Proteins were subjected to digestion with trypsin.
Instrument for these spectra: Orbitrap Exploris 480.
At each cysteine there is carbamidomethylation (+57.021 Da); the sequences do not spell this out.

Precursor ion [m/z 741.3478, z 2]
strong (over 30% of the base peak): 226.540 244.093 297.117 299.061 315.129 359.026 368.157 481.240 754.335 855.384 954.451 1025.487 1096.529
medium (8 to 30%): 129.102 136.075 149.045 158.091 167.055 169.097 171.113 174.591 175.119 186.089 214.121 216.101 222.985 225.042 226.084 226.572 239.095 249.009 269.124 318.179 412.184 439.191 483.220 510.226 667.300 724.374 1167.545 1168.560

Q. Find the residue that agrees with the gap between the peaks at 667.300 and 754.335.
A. For a gap of 87.035, the match is serine (S), with residue mass 87.032.

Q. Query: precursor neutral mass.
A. 1480.681 Da, which is the difference m/z − 1.00728 multiplied by 2.

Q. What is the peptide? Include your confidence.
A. ENAAAAVTSGEYGNK
Estimated probability: 99%

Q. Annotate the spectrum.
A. y3 = 318.179; y4 = 481.240; y6 = 667.300; y7 = 754.335; y8 = 855.384; y9 = 954.451; y10 = 1025.487; y11 = 1096.529; b2 = 244.093; b3 = 315.129; y1-H2O = 129.102; b2-H2O = 226.084; b3-H2O = 297.117; b4-H2O = 368.157; b5-H2O = 439.191; b6-H2O = 510.226; a2 = 216.101; int(NA-CO) = 158.091; int(AV) = 171.113; int(NA) = 186.089; imm. Y = 136.075

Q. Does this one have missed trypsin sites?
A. No.

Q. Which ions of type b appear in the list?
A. b2 and b3.

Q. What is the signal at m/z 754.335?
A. m/z 754.335 is labelled y7, which refers to the last 7 residues (SGEYGNK), charge 1+.

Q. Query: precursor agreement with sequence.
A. Compared with the calculated m/z (741.3470), the error amounts to +1.1 ppm.